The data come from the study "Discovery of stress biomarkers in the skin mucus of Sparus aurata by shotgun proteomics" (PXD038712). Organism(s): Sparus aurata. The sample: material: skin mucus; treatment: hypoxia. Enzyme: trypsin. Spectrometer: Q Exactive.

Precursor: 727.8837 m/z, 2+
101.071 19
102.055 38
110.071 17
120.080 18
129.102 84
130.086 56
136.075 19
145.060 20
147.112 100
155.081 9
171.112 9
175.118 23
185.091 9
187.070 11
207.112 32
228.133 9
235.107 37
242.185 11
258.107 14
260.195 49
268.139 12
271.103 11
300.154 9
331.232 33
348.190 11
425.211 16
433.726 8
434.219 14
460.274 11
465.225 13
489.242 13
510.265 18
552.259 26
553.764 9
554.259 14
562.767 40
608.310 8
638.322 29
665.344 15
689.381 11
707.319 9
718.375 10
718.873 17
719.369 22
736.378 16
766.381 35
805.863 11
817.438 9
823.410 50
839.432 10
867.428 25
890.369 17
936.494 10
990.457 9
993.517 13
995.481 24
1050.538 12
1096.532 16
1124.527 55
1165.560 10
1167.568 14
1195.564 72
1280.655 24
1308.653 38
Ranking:
1) (pyro)-QREIQQTQEALK, near certain, 99%
Monoisotopic mass: 1453.7525 Da; Error: +0.2 ppm; Explained intensity: 67%; Neutral mass: 1453.753 Da
Fragment matches:
| m/z | ion |
|---|---|
| 101.071 | Imm-Q |
| 102.055 | Imm-E |
| 129.102 | y1-H2O |
| 130.086 | y1-NH3 |
| 147.112 | y1 |
| 242.185 | y2-H2O |
| 258.107 | int(QE) |
| 260.195 | y2 |
| 268.139 | b2 |
| 331.232 | y3 |
| 425.211 | b7-H2O²⁺ |
| 434.219 | b7²⁺ |
| 460.274 | y4 |
| 489.242 | b8-H2O²⁺ |
| 510.265 | b4 |
| 553.764 | b9-H2O²⁺ |
| 554.259 | b9-NH3²⁺ |
| 562.767 | b9²⁺ |
| 638.322 | b5 |
| 689.381 | y6 |
| 718.873 | parent-H2O²⁺ |
| 719.369 | parent-NH3²⁺ |
| 766.381 | b6 |
| 817.438 | y7 |
| 839.432 | a7 |
| 867.428 | b7 |
| 995.481 | b8 |
| 1096.532 | a9 |
| 1124.527 | b9 |
| 1167.568 | a10 |
| 1195.564 | b10 |
| 1280.655 | a11 |
| 1308.653 | b11 |